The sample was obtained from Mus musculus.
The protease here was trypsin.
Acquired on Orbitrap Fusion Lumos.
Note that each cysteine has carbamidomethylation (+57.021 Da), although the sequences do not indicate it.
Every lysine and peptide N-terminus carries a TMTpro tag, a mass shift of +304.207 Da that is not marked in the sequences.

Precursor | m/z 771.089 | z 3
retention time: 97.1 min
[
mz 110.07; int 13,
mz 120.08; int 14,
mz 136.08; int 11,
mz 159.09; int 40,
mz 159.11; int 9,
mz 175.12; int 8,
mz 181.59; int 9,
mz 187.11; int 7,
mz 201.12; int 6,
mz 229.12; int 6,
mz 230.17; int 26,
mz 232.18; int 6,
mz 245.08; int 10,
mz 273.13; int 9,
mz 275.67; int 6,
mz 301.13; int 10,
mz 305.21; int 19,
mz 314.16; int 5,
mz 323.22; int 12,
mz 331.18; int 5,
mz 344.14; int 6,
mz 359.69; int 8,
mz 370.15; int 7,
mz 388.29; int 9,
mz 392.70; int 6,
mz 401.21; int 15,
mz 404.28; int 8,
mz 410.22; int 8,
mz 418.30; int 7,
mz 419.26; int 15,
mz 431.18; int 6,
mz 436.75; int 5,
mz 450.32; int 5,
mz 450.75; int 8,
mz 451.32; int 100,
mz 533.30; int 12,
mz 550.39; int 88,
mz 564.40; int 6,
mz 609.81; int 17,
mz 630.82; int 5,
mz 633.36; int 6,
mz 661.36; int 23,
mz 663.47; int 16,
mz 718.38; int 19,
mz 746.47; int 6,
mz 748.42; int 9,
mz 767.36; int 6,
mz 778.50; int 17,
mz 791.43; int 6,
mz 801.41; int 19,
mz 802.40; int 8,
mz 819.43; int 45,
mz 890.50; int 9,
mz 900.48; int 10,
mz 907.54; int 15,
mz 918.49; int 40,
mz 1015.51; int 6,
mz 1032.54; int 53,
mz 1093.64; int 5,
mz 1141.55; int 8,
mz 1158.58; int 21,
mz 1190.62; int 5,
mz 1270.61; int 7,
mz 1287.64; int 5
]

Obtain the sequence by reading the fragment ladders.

For the precursor at m/z 771.089 in charge state 3+, the neutral mass is 2310.245 Da.

From the C-terminus, the y series, with water plus one proton (19.018) as its origin:
y1 451.32: +432.30 = K(+304.21)
y2 550.39: +99.07 = V
y3 663.47: +113.08 = L/I
y4 778.50: +115.03 = D
y5 907.54: +129.04 = E
y7 1093.64: +186.10 = a gap consistent with S + V
Step from the last y ion to MH+: 1217.61 = unidentified residues

The b series goes from the N-terminus, and its starting value is a proton (1.007):
b1 419.26: +418.25 = N with the terminal +304.21
b2 533.30: +114.04 = N
b3 661.36: +128.06 = Q
b4 718.38: +57.02 = G
b5 819.43: +101.05 = T
b6 918.49: +99.06 = V
b7 1032.54: +114.05 = N

Between the cleavages of b 1032.54 and y 1093.64, by the precursor mass: 186.08 = W

Sequence with mass gaps: NNQGTVNW<gap 186.10>EDLVK. Any L could be I.

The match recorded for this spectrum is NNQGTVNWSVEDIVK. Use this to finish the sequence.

186.10: SV, 186.100 by calculation
The peptide's calculated mass is 2310.247 Da.

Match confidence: firm, 99%
Matched peaks:
mz,ion
451.32,y1+
550.39,y2+
663.47,y3+
778.50,y4+
907.54,y5+
1093.64,y7+
419.26,b1+
533.30,b2+
661.36,b3+
718.38,b4+
819.43,b5+
918.49,b6+
1032.54,b7+
801.41,b5-H2O+
802.40,b5-NH3+
900.48,b6-H2O+
1015.51,b7-NH3+
1287.64,b9-H2O+
633.36,a3+
791.43,a5+
890.50,a6+
159.11,int SV-CO
187.11,int SV
201.12,int TV
229.12,int VE
245.08,int ED
273.13,int NW-CO
301.13,int NW
344.14,int VED
431.18,int SVED
159.09,immonium W
305.21,intact tag